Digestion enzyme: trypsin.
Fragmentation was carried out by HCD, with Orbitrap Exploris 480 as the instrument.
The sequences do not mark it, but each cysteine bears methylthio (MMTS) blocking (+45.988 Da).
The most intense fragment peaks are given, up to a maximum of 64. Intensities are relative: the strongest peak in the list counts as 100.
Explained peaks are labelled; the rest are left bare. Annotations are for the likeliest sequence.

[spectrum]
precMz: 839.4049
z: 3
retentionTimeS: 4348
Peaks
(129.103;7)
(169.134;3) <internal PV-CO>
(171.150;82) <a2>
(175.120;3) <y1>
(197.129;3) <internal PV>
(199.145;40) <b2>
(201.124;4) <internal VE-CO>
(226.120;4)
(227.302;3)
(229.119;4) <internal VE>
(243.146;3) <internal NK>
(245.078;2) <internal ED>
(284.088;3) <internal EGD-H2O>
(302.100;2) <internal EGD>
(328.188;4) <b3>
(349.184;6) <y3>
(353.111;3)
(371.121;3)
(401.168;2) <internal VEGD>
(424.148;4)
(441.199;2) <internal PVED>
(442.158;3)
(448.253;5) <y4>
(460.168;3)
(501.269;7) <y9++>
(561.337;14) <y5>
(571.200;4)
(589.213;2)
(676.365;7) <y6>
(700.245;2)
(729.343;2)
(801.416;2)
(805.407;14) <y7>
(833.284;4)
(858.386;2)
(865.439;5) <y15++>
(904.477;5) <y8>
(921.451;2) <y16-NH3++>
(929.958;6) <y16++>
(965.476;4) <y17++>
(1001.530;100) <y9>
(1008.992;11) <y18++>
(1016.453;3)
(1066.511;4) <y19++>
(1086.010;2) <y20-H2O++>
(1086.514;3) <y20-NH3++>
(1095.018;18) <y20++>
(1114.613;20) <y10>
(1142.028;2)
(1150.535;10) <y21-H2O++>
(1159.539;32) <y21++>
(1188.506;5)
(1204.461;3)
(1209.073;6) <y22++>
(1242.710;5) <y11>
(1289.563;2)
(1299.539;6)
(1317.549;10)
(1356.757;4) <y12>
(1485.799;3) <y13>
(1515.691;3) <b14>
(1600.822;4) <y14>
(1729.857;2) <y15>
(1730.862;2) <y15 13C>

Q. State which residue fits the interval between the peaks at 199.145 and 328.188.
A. Gap 129.043: glutamate (E), residue mass 129.043.

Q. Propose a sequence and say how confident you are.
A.
1. VVEGDSAEEDENKLPVEDIVSSR - confident